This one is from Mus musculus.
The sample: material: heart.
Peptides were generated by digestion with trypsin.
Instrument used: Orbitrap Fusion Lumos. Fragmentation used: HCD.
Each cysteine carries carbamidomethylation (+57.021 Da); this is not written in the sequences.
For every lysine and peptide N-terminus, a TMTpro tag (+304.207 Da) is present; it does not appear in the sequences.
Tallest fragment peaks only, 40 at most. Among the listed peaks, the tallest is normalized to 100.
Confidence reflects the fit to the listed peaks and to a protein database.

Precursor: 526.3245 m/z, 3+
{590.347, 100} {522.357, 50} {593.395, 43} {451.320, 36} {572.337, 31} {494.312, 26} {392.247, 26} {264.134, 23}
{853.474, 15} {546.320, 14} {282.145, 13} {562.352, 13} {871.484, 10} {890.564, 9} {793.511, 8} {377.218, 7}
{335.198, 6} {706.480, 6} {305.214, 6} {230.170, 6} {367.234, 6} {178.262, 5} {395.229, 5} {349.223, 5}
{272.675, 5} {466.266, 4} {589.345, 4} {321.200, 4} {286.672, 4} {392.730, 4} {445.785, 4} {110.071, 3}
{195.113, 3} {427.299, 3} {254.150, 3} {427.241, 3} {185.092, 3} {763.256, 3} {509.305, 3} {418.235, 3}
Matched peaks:
| m/z | ion |
|---|---|
| 451.320 | y1 |
| 522.357 | y2 |
| 593.395 | y3 |
| 706.480 | y4 |
| 793.511 | y5 |
| 890.564 | y6 |
| 445.785 | y6²⁺ |
| 494.312 | y7²⁺ |
| 392.247 | b1 |
| 590.347 | b3 |
| 871.484 | b6 |
| 572.337 | b3-H2O |
| 853.474 | b6-H2O |
| 562.352 | a3 |
| 185.092 | internal-PS |
| 195.113 | internal-PP |
| 264.134 | internal-PPS-H2O |
| 282.145 | internal-PPS |
| 395.229 | internal-PPSI |
| 466.266 | internal-PPSIA |
| 305.214 | cleaved tag |
Rank 1: SPTPPSIAAK
Conf.: secure, 99%
PTMs: only the fixed ones
Theoretical neutral mass: 1575.9481 Da
Precursor error: +2.2 ppm
Share of listed intensity explained: 83%
Bonds covered: 8 of 9
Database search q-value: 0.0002
Protein: Titin (Ttn, A2ASS6)
Residues: 264-273
Observed mass: 1575.952 Da